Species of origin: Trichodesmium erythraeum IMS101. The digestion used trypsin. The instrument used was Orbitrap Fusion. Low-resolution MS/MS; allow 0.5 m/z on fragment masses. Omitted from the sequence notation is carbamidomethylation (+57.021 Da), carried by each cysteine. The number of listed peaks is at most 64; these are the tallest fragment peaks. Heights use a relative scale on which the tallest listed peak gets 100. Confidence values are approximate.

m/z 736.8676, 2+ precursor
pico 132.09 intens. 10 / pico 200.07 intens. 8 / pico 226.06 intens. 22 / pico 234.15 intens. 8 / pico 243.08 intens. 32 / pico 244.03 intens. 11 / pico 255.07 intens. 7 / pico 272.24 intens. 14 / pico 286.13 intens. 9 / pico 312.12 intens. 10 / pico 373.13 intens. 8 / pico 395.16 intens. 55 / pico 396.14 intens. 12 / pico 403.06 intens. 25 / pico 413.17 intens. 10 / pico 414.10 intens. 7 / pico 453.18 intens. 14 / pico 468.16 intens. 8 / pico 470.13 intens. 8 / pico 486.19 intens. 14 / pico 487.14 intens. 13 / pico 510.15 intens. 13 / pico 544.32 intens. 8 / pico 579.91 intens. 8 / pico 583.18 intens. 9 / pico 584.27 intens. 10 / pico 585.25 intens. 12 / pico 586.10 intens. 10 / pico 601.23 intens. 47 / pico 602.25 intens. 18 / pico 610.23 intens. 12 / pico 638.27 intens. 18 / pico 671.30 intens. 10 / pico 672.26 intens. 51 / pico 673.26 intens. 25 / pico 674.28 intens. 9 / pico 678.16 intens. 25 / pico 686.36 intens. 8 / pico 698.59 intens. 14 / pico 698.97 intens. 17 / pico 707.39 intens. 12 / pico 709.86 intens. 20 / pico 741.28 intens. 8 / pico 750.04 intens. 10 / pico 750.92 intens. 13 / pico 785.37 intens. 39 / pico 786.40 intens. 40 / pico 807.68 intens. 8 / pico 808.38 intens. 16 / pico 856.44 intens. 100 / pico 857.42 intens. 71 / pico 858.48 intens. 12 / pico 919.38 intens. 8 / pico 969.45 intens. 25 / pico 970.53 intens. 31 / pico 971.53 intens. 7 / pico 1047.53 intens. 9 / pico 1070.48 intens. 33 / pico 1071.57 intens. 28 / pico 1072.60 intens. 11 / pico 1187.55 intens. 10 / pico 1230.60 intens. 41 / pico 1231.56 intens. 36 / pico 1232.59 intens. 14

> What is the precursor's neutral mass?
A neutral mass of 1471.721 Da follows from (m/z − 1.00728) × 2.

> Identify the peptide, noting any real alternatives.
NQCTIALAGGNTPR
Confidence: 99%

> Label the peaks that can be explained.
856.44 y9, 672.26 y7, 601.23 y6, 1230.60 y12, 785.37 y8, 1231.56 y12 isotope, 1070.48 y11, 243.08 b2, 1071.57 y11 isotope, 673.26 y7 isotope, 403.06 b3, 969.45 y10, 226.06 b2-NH3, 602.25 y6 isotope, 272.24 y2, 486.19 b4-H2O, 584.27 y6-NH3, 671.30 b6-NH3, 583.18 y6-H2O, 470.13 y4-NH3, 373.13 y3, 544.32 y5, 255.07 y2-NH3

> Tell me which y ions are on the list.
y2, y3, y5, y6, y7, y8, y9, y10, y11 and y12.

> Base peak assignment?
Identity of m/z 856.44: y9 - the last 9 residues (ALAGGNTPR), charge 1+.

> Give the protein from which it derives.
6-phosphogluconolactonase (pgl, Q118T7), residues 34 to 47.